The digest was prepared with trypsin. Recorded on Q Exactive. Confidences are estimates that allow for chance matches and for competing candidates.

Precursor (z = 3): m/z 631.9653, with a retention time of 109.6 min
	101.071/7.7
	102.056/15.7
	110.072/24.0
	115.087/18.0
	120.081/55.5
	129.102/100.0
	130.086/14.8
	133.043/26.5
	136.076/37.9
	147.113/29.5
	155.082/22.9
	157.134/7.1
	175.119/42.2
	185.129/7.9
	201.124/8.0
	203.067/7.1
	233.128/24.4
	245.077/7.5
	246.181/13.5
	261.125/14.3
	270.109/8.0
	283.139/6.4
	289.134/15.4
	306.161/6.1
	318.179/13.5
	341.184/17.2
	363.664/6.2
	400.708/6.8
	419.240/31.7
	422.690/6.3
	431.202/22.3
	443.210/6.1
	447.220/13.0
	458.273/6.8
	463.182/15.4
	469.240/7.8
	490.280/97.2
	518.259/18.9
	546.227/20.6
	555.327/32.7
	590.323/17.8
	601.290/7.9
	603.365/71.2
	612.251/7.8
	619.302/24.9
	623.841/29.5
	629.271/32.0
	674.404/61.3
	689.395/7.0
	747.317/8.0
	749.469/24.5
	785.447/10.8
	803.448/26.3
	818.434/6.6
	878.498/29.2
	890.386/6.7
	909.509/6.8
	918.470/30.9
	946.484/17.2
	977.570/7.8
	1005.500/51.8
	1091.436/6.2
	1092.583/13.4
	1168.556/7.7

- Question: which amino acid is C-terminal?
  R = arginine.

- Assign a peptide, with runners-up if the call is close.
  CPGKDEPYSNEAIALMR
Est. probability: 0.99

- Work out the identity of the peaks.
  175.12 y1 +R; 306.16 y2 +M; 419.24 y3 +L; 490.28 y4 +A; 603.37 y5 +I; 674.40 y6 +A; 803.45 y7 +E; 890.39 b8; 1091.44 b10 +SN; 546.23 b10++; 289.13 y2-NH3; 785.45 y7-H2O; 612.25 b6-H2O; 102.06 imm E; 136.08 imm Y

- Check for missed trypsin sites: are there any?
  The count is 1, after K4.

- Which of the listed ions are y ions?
  y1, y2, y3, y4, y5, y6 and y7.